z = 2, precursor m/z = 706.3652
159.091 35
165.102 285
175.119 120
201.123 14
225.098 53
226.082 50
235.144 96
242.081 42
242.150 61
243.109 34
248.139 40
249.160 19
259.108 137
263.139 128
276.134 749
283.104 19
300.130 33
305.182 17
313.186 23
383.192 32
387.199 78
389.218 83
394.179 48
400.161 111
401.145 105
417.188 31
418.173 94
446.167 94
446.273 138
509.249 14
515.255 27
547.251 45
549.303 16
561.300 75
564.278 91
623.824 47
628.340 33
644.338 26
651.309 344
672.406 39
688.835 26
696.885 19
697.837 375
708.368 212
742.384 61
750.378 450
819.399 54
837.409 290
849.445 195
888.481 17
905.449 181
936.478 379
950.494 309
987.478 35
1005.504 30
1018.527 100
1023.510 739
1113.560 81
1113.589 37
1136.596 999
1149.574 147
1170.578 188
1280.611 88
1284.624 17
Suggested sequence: FQLSSVVSPYER (confident, 99%)
Mods: none; Calculated monoisotopic mass: 1410.7143 Da; Precursor error: +1.1 ppm; Bond coverage: 8 of 11; From protein: tRNA-splicing endonuclease subunit Sen54 (Tsen54, Q8C2A2); Protein's organism: Mus musculus; Observed mass: 1410.716 Da; Stretches of unproven order: F1-Q2, P9-E11
Identified fragments:
y1	175.12
y4	564.28
y5	651.31
y6	750.38
y7	849.45
y8	936.48
y9	1023.51
y10	1136.60
b2	276.13
b3	389.22
y4-NH3	547.25
y9-H2O	1005.50
y11-H2O++	623.82
b2-NH3	259.11
b6-H2O	644.34
a2	248.14
internal-LS	201.12
internal-QL	242.15

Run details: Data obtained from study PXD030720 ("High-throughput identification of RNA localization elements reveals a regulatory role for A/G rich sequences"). Source organism: Mus musculus. Desthiobiotinylated in vitro transcribed RNA probes on streptavidin beads incubated with differentiated CAD or N2a cell lysate; eluates TCA-precipitated, microwave-assisted trypsin digestion; nanoAcquity UPLC with Q Exactive, HCD; MaxQuant label-free. Sample details: material: RNA pull-down eluate from differentiated neuronal cell lysate; extract: desthiobiotinylated RNA affinity purification. Cleavage enzyme: trypsin. The peptides were measured on Q Exactive HF. Fragment m/z values are singly charged equivalents where a charge could be assigned, and as recorded otherwise.